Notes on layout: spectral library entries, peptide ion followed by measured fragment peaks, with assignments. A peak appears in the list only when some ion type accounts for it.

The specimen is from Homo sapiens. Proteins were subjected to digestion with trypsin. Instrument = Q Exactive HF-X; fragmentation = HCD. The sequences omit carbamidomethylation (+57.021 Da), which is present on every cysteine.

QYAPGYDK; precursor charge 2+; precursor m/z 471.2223
101.071	5	a1
129.102	42	y1-18
130.086	23	y1-17
136.076	40	Y immonium
147.113	31	y1
155.081	10	PG internal
169.098	7	AP internal
226.118	14	APG internal
262.139	29	y2
264.134	20	a2
274.119	26	b2-18
275.102	16	b2-17
290.142	57	y5^2
292.130	8	b2
318.145	14	PGY internal
345.155	28	b3-18
363.164	7	b3
425.204	14	y3
433.171	33	PGYD internal
462.216	66	p-18^2
482.227	32	y4
499.229	16	b5-18
561.262	7	y5-18
579.278	100	y5
650.315	37	y6
662.294	8	b6-18
777.321	14	b7-18
Probability: 0.99

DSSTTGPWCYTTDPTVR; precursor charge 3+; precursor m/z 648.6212
133.043	9	C(cam) immonium
136.076	47	Y immonium
159.092	12	W immonium
175.119	15	y1
203.065	13	b2
236.646	9	y4^2
284.140	11	PW internal
472.289	100	y4
587.317	11	y5
688.359	20	y6
789.405	25	y7
952.470	30	y8
1112.519	13	y9
Probability: 0.99

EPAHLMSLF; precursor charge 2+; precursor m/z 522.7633
104.053	2	M immonium
110.071	3	H immonium
120.081	100	F immonium
166.086	98	y1
173.129	13	SL-28 internal
181.109	2	AH-28 internal
201.123	7	SL internal
209.103	2	AH internal
251.150	4	HL internal
279.170	10	y2
306.156	3	PAH internal
322.186	2	AHL internal
374.675	5	b7-18^2
417.187	35	b4-18
419.239	3	PAHL internal
435.199	4	b4
469.219	1	HLMS internal
520.289	3	a5
530.272	49	b5-18
548.283	6	b5
637.313	2	PAHLMS internal
661.311	27	b6-18
679.318	3	b6
748.344	31	b7-18
766.359	8	b7
851.449	1	a8
861.423	7	b8-18
879.445	2	b8
Probability: 0.98

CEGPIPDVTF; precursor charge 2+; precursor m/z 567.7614
120.081	85	F immonium
133.043	19	a1
166.086	100	y1
213.087	69	PD internal
262.085	20	a2
267.134	89	y2
268.163	21	GPI internal
290.080	32	b2
312.155	54	PDV internal
347.100	32	b3
413.202	19	PDVT internal
529.244	39	a5
557.241	66	b5
560.272	18	y5-18
578.277	22	y5
769.315	50	b7
Probability: 0.99